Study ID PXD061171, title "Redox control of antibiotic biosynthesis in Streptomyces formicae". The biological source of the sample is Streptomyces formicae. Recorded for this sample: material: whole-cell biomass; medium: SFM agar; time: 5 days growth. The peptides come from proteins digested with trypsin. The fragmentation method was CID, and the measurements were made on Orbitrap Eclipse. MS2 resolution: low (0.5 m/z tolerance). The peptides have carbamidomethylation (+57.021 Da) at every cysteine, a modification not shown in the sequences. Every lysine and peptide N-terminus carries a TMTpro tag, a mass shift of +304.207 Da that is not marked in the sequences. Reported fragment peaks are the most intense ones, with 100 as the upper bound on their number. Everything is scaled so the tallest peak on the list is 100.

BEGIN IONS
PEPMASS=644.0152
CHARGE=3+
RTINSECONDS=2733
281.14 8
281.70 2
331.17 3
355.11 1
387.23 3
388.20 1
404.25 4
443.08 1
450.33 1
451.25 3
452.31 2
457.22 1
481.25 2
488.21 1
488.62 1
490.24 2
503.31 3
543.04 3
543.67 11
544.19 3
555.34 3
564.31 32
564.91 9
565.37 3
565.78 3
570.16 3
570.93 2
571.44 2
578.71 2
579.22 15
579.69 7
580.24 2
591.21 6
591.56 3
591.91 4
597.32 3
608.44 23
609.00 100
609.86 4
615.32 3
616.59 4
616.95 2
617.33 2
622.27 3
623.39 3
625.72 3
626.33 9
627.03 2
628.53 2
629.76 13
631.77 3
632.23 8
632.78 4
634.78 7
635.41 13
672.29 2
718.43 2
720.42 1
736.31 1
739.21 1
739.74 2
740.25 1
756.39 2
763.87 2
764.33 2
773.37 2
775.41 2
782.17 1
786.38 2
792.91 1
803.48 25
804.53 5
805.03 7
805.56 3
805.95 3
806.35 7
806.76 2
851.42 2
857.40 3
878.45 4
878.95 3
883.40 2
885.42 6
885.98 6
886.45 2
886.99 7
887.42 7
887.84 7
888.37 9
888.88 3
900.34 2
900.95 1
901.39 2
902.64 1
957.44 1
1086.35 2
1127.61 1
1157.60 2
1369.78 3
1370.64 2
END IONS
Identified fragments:
y2 +RR 331.17
y10^2 564.31
b1 +V 404.25
b2 +V 503.31
b3 +N 617.33
b5 +GE 803.48
b9 1157.60
b9^2 579.22
b11 +PD 1369.78
b14^2 +TER 878.45
y6-NH3 756.39
b5+i 804.53
b11+i 1370.64
Peptide matches:
1. VVNGEPGVTPDTERR [99%]
Mods: only the fixed ones
Calculated monoisotopic mass: 1929.0240 Da
Mass error: -0.1 ppm
Cleavages seen: 8 of 14
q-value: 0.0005
Residues the ladder does not order: G4-E5, P6-T9, P10-D11, T12-E13